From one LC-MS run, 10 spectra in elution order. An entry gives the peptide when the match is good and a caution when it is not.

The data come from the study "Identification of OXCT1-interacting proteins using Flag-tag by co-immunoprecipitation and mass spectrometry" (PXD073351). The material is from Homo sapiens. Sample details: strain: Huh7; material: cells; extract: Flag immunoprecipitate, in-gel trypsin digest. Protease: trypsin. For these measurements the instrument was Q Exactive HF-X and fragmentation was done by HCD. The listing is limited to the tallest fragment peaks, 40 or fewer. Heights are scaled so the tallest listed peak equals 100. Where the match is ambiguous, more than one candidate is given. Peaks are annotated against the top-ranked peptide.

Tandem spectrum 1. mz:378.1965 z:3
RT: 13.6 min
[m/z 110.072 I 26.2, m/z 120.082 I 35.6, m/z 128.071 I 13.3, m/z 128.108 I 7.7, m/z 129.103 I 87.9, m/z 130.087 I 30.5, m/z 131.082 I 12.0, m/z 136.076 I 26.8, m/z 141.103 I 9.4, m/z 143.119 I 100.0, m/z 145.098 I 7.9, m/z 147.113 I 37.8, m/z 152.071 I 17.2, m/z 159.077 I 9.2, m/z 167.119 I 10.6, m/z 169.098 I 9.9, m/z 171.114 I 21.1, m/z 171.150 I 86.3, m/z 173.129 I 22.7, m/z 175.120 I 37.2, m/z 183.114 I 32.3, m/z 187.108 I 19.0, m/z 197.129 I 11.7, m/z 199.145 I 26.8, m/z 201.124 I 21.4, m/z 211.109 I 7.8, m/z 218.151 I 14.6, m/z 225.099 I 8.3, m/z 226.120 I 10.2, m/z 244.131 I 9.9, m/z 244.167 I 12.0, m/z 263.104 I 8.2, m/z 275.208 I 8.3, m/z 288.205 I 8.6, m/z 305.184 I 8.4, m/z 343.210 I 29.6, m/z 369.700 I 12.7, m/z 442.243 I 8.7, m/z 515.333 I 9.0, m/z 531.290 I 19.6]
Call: unassigned
Observed mass: 1131.568 Da

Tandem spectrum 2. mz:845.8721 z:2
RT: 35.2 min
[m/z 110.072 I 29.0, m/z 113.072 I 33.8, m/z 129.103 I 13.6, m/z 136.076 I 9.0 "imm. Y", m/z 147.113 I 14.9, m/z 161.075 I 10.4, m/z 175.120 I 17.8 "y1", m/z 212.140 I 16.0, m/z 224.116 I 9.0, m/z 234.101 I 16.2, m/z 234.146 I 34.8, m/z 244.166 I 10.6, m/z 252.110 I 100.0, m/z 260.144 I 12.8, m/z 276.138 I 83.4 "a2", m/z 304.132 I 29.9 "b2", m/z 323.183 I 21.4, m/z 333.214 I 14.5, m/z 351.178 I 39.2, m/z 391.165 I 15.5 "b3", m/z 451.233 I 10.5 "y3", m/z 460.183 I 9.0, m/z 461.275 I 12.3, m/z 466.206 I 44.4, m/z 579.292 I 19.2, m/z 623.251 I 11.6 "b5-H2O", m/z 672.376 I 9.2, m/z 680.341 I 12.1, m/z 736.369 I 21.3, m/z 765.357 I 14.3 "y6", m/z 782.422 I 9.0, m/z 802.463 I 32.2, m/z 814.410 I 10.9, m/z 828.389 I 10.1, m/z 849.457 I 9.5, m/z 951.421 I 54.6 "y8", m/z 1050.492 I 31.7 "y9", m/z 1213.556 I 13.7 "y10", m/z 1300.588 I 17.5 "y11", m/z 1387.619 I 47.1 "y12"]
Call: [Carbamidomethyl]-M[Oxidation]VSSYVGENAEFER - leaning, 65%
Observed mass: 1689.730 Da

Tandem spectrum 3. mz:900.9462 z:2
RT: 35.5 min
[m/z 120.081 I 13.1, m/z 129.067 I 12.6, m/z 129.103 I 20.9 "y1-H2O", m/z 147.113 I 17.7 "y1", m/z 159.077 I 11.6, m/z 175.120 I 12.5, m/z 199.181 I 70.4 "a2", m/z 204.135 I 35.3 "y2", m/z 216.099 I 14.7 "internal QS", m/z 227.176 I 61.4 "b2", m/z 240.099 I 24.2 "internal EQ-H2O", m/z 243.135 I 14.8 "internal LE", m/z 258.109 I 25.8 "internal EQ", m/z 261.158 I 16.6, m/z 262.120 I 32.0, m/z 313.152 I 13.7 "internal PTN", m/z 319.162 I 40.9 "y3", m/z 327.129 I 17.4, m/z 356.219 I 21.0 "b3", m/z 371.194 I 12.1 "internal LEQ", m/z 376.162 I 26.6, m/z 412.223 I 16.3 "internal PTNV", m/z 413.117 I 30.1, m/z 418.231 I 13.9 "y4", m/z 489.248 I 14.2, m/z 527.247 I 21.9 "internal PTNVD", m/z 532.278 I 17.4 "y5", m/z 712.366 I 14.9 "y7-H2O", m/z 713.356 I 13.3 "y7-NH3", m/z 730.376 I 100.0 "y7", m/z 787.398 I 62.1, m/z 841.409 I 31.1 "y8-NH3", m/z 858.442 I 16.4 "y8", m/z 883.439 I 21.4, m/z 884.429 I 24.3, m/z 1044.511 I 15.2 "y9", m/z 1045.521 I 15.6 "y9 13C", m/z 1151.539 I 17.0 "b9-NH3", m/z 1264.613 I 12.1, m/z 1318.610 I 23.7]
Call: LLEQSE[Carbamidomethyl]WQPTNVDGK - leaning, 70%
Observed mass: 1799.878 Da

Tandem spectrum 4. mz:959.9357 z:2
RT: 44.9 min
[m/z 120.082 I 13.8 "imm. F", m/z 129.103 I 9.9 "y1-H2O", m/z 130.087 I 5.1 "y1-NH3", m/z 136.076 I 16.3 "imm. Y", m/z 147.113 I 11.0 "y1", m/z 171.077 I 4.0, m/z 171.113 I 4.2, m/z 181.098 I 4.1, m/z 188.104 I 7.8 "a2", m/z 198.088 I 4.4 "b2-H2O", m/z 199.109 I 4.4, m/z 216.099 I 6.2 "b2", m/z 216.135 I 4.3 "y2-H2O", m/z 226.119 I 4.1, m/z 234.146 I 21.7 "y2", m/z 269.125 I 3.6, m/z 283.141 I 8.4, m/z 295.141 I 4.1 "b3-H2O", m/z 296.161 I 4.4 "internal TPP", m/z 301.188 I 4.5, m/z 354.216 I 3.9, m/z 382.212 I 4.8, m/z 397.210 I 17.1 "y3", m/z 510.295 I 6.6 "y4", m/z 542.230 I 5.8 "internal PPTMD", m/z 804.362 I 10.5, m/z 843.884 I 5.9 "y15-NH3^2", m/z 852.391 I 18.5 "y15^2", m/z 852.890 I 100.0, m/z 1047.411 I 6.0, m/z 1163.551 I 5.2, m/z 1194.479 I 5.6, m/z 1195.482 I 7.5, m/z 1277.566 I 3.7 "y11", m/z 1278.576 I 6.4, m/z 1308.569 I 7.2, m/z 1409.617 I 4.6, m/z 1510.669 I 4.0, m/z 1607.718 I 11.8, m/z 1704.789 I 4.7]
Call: NTPPTMDTDGS[Dehydrated]YFLYSK - doubtful, 10% or NTPPTMDT[Dehydrated]DGSYFLYSK - doubtful, 10% or NTPPTMD[Dehydrated]TDGSYFLYSK - doubtful, 10% or NTPPTMDTD[Dehydrated]GSYFLYSK - doubtful, 5%
These differ only in where the modification sits.
Observed mass: 1917.857 Da

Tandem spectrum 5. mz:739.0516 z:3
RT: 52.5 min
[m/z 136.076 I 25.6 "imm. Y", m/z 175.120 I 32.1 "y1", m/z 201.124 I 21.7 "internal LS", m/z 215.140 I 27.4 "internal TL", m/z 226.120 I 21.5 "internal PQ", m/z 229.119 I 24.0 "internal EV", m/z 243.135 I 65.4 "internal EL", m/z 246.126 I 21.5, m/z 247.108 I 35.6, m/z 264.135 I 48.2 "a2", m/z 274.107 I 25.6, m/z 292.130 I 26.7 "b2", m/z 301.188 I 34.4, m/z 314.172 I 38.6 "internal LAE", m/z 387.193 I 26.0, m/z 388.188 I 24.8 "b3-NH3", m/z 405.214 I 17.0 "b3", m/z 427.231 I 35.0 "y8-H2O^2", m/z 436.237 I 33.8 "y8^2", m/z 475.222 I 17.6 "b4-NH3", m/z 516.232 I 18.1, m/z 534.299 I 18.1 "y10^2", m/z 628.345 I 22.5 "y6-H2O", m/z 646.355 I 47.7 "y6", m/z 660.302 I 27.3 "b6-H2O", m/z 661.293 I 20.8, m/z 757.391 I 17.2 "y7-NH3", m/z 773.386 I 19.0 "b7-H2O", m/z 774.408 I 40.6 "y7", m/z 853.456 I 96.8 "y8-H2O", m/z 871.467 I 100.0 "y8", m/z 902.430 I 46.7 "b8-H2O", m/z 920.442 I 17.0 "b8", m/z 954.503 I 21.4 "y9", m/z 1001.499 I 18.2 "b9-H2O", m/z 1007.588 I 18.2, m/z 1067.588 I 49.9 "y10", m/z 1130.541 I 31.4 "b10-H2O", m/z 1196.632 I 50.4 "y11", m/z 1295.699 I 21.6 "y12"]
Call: QYLSGELEVELT[Dehydrated]PQGTLAER - fairly confident, 85%
PTMs: dehydration on T12
Precursor error: +7.3 ppm
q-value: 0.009
From protein: Succinyl-CoA:3-ketoacid coenzyme A transferase 1, mitochondrial (OXCT1, P55809)
Species: Homo sapiens
Observed mass: 2214.133 Da

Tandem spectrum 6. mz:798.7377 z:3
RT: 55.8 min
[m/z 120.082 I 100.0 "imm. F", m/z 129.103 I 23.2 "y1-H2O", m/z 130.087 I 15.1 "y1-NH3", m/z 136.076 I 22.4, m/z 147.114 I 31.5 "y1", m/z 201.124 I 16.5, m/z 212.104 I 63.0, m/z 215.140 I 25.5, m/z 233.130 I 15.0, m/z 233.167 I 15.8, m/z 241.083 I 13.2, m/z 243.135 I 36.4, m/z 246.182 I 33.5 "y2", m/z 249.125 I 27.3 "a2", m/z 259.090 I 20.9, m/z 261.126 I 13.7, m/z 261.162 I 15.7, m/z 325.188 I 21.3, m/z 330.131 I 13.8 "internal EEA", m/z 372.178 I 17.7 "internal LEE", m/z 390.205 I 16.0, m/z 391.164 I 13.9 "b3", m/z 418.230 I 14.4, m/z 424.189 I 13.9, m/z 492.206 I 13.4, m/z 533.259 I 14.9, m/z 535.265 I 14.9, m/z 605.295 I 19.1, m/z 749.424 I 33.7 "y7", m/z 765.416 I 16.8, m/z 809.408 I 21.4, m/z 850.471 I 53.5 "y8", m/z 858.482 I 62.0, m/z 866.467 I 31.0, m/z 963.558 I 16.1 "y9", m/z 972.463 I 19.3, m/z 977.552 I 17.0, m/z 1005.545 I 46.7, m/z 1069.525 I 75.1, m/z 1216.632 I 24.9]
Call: EFNGQH[Oxidation]FILEEAITGDFALVK - doubtful, 35%
Observed mass: 2393.191 Da

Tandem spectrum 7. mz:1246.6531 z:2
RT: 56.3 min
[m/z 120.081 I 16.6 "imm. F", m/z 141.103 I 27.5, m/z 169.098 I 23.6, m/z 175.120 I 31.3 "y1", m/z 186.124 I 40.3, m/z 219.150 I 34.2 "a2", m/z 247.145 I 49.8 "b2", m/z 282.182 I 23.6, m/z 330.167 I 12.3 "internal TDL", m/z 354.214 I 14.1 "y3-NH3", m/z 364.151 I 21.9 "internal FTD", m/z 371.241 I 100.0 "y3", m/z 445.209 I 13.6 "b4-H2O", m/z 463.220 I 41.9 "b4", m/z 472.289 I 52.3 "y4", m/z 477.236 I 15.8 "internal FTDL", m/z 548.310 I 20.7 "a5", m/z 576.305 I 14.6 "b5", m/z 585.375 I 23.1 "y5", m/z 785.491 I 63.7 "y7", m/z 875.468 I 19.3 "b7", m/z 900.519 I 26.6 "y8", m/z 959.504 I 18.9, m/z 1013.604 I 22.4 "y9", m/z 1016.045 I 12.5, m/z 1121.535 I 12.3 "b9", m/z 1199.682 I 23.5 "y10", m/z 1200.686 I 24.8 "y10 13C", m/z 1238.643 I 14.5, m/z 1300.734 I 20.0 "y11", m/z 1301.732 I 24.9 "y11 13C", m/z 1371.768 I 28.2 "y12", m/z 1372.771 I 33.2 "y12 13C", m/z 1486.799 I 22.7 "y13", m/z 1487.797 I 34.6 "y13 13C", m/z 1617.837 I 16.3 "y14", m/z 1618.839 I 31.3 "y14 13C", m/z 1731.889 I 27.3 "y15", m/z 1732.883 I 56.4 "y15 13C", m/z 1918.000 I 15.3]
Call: VFTDLK[Carbamidomethyl]NMDATWLDSLLTPVR - fairly confident, 90%
PTMs: carbamidomethylation on K6
Precursor error: +5.4 ppm
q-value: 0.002
From protein: Interferon regulatory factor 1 (IRF1, P10914)
Species: Homo sapiens
Observed mass: 2491.292 Da

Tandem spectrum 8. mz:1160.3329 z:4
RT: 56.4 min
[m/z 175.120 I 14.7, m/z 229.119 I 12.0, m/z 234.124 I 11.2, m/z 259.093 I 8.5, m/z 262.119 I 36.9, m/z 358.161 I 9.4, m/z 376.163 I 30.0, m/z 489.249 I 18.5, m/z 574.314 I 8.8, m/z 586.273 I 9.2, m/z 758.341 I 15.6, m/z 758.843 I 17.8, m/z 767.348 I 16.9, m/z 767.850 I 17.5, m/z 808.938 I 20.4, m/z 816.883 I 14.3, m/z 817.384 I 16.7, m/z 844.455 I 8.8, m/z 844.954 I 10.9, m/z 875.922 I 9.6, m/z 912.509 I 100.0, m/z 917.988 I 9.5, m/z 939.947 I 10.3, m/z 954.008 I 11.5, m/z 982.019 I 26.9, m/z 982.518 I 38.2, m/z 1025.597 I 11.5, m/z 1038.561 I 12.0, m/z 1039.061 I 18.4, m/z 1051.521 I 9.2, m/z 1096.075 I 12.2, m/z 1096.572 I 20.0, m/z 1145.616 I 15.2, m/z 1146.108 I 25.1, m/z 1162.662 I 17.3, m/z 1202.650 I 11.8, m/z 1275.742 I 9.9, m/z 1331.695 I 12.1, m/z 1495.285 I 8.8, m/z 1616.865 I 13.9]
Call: none found
Observed mass: 4637.302 Da

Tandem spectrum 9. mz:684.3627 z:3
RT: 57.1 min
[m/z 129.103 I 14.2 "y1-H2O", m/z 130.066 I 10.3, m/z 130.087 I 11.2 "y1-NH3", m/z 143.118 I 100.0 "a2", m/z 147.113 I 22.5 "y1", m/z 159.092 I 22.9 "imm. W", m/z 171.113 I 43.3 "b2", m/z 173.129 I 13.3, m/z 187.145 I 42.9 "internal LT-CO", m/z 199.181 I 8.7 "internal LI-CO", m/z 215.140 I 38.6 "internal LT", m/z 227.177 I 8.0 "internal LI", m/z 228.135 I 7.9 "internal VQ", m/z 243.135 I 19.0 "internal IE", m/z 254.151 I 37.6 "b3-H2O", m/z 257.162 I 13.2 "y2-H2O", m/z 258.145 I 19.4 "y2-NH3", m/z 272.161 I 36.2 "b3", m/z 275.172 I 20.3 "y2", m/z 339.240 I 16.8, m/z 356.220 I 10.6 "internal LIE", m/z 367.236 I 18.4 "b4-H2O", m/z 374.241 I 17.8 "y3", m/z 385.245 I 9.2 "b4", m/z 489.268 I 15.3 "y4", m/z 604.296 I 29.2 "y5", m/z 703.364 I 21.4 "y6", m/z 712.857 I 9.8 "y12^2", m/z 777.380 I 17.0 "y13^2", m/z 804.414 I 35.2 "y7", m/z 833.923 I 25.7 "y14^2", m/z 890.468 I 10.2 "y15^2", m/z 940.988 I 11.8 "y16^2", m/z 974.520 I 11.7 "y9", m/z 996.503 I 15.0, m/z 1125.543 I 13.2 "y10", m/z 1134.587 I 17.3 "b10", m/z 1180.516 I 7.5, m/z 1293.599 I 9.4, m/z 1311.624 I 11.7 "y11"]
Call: GLTLIELWEGLTVDDVQK, carrying a sodium ion in place of a proton (+21.982 Da) at an undetermined site - fairly confident, 90%
From protein: Succinyl-CoA:3-ketoacid coenzyme A transferase 1, mitochondrial (OXCT1, P55809)
Species: Homo sapiens
Observed mass: 2050.066 Da

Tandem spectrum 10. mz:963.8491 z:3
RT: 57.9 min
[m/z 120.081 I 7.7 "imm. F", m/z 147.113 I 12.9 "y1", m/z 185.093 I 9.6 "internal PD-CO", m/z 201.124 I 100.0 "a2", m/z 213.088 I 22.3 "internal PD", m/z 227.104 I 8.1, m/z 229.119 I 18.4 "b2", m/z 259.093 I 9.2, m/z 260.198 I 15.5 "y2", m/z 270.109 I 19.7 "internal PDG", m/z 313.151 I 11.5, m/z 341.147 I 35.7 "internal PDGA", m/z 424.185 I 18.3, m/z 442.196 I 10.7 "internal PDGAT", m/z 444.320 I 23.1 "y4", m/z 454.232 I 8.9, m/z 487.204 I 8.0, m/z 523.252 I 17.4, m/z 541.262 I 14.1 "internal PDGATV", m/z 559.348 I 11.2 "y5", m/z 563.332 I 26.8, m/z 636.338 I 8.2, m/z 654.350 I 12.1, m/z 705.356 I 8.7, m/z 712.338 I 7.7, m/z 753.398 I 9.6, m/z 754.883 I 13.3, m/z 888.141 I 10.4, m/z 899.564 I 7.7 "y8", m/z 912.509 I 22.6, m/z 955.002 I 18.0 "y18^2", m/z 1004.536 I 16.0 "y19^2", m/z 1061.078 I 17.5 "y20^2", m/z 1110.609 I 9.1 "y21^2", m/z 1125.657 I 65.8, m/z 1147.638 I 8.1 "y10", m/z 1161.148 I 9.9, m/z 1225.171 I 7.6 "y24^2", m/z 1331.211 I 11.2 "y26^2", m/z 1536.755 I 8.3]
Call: DIPDGATVLVGGFGLC[Carbamidomethyl]GIPENLIDALLK and a sodium ion in place of a proton (+21.982 Da), position not fixed by the fragments - tentative, 40%
Observed mass: 2888.525 Da